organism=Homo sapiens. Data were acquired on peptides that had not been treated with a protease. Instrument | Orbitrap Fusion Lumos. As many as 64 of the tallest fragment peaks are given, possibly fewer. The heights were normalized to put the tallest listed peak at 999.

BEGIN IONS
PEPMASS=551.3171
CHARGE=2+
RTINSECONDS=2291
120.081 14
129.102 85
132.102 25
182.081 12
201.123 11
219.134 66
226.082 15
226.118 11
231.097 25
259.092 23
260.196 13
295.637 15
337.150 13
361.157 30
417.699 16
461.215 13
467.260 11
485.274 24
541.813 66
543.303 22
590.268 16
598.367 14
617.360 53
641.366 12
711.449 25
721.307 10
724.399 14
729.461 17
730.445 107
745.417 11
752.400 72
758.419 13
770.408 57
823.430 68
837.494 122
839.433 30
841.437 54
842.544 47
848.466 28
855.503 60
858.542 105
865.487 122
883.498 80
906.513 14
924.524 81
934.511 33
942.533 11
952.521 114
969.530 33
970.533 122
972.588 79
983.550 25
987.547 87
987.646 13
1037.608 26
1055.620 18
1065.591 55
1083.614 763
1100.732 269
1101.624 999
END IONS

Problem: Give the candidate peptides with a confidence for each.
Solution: ENKLREISL (prob. 0.99)

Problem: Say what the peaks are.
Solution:
132.102 y(1)+
219.134 y(2)+
617.360 y(5)+
730.445 y(6)+
858.542 y(7)+
972.588 y(8)+
485.274 b(4)+
641.366 b(5)+
770.408 b(6)+
883.498 b(7)+
970.533 b(8)+
201.123 y(2)-H2O+
226.082 b(2)-H2O+
467.260 b(4)-H2O+
752.400 b(6)-H2O+
865.487 b(7)-H2O+
952.521 b(8)-H2O+
855.503 a(7)+
942.533 a(8)+
1101.624 precursor+
Probable co-eluting peptide: EELLREAKI/2 at m/z 550.82, with b(2)+ 259.092, y(2)+ 260.196, y(6)+ 729.461, b(7)+ 841.437, y(7)+ 842.544, b(8)+ 969.530